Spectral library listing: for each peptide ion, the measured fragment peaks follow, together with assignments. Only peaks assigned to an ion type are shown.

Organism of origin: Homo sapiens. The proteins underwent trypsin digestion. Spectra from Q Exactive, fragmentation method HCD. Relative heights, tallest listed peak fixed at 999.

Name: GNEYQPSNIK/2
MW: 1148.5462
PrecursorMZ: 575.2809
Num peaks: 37
101.071 100 imm Q
102.055 145 imm E
129.102 58 y1-H2O
130.086 59 y1-NH3
136.076 372 imm Y
144.077 18 a2
147.113 94 y1
155.045 266 b2-NH3
172.072 498 b2
185.092 16 int. PS
202.082 67 int. SN
226.082 19 int. NE-H2O
244.092 37 int. NE
260.196 63 y2
265.118 50 int. EY-CO
273.120 17 a3
275.103 68 int. EY-H2O
281.125 75 int. PSN-H2O
283.104 38 b3-H2O
284.088 271 b3-NH3
292.129 89 int. YQ
293.113 37 int. EY
299.135 298 int. PSN
301.114 283 b3
357.212 16 y3-NH3
374.240 89 y3
412.219 161 int. PSNI
446.169 16 b4-H2O
447.151 44 b4-NH3
461.273 94 y4
464.180 21 b4
541.296 44 y5-NH3
558.325 999 y5
668.377 116 y6-H2O
669.359 315 y6-NH3
686.383 43 y6
849.446 120 y7
Est. probability: 0.99